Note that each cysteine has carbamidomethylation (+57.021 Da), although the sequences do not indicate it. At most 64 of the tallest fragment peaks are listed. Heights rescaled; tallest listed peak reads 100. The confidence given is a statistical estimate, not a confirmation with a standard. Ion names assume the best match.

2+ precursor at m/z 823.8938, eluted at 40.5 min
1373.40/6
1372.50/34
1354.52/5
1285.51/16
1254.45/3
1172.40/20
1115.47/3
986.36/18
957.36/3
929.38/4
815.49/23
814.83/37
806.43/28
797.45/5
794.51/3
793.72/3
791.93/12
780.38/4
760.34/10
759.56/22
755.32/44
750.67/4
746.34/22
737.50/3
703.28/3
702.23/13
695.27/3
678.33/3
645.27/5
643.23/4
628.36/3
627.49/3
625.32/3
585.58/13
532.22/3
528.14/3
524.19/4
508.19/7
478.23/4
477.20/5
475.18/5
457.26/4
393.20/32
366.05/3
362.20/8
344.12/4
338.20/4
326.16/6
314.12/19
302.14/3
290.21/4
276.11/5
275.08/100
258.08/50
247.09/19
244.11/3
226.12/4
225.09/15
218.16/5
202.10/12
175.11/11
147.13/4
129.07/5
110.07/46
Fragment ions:
175.11	y1 +R
393.20	y3 +AF
508.19	y4 +D
645.27	y5 +H
702.23	y6 +G
929.38	y8 +NI
986.36	y9 +G
1115.47	y10 +E
1172.40	y11 +G
1285.51	y12 +L
1372.50	y13 +S
755.32	y14^2+ +H
275.08	b2 +HH
362.20	b3 +S
475.18	b4 +L
532.22	b5 +G
1254.45	b12
797.45	y7-H2O
1354.52	y13-H2O
746.34	y14-H2O^2+
344.12	b3-H2O
457.26	b4-H2O
247.09	a2
814.83	precursor-H2O^2+
703.28	y6 M+1
1373.40	y13 M+1
Interpretation: HHSLGEGNIGHDAFR
Match probability: 99%
PTMs: none | Calculated mass: 1645.7710 Da | Mass error: +1.3 ppm | Bond coverage: 12 of 14 | Measured neutral mass: 1645.773 Da | Order taken from the database: N8-I9, A13-F14

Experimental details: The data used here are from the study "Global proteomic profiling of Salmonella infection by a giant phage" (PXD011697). Sample organism: Salmonella phage SPN3US. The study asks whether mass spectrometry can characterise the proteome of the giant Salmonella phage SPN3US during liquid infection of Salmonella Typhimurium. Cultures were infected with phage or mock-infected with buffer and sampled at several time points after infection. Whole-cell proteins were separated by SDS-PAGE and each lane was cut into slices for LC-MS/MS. Sample details: material: cells; medium: M9CA medium with glucose. Proteins were proteolysed with trypsin. Measured on Orbitrap Fusion Lumos. Low-resolution MS/MS; allow 0.5 m/z on fragment masses.